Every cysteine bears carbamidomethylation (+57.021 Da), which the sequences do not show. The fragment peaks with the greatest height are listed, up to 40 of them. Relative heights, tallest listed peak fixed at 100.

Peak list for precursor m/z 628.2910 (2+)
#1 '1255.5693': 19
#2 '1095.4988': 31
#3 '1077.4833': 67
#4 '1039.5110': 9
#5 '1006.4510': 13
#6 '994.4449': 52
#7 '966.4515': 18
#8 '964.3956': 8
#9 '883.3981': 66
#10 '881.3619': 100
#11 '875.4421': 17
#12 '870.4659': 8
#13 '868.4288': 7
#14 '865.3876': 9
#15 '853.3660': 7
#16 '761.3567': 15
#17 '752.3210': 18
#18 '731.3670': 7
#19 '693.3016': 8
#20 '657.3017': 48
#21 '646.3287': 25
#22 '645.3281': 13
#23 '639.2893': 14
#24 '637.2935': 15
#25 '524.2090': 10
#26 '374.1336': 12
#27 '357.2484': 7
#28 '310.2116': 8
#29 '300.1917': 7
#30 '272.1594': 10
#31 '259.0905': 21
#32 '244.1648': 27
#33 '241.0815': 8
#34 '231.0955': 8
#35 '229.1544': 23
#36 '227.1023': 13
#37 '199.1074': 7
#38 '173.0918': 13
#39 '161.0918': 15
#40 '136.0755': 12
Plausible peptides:
1. AAEDHIDEITAA [secure, 99%]
Formula: C52H82N14O22 | Calculated mass: 1254.5728 Da | Error: -4.3 ppm | Explained intensity: 46% | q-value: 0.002 | From protein: Cell division protein FtsZ (ftsZ, A0A0V8RRM9) | Organism: Schaalia odontolytica | Precursor neutral mass: 1254.567 Da | Residues the ladder does not order: A1-H5
Peak assignments:
881.3619,b8
1077.4833,b10-H2O
994.4449,b9
1095.4988,b10
1255.5693,precursor
966.4515,y9-H2O
752.3210,b7
161.0918,y2
637.2935,b6
173.0918,int. TA
524.2090,b5
853.3660,a8

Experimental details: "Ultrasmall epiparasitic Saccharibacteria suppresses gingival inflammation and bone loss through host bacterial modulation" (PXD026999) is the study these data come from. Species: Schaalia odontolytica. Conditions of this sample: material: cell wall; medium: brain heart infusion (BHI) broth; time: 24 h growth; extract: mutanolysin-released cell wall proteins. enzyme=trypsin. Acquired on Orbitrap Fusion.